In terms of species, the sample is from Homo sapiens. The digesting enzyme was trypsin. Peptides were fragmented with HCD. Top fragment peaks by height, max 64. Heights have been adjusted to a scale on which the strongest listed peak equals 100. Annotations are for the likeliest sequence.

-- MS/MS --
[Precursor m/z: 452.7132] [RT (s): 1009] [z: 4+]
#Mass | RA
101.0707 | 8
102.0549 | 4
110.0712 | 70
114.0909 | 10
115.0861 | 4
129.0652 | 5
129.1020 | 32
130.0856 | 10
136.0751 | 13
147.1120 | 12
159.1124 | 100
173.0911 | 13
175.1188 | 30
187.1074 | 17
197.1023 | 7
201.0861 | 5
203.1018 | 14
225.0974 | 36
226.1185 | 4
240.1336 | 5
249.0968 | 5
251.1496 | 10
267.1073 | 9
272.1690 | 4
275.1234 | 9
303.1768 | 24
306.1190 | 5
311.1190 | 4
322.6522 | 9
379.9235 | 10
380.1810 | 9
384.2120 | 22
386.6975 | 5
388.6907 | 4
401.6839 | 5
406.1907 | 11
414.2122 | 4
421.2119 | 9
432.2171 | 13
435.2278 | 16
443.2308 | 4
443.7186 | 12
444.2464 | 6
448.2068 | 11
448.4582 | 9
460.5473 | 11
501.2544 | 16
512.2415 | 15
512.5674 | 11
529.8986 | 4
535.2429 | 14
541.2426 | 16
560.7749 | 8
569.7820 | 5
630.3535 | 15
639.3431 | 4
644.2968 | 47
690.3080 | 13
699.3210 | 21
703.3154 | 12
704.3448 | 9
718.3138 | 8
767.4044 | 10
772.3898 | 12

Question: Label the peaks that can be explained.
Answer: imm(Q) at 101.0707, imm(E) at 102.0549, imm(H) at 110.0712, a2 at 159.1124, y1 at 175.1188, b2 at 187.1074, internal SH-CO at 197.1023, internal SH at 225.0974, y2 at 303.1768, y5++ at 322.6522, y6++ at 386.6975, y3-H2O at 414.2122, y3 at 432.2171, prec-H2O++++ at 448.2068, prec-NH3++++ at 448.4582, y8++ at 501.2544, y13+++ at 512.2415, y14+++ at 541.2426, y9-H2O++ at 560.7749, y9++ at 569.7820, y5 at 644.2968, y12-H2O++ at 690.3080, y12++ at 699.3210, y6 at 772.3898

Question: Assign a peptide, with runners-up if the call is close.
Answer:
#1 SVSHGSN[Deamidated]HTQKPDEQR (confident)

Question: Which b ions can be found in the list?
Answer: b2.

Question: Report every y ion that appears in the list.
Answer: y1, y2, y3, y5, y6, y8, y9, y12, y13 and y14.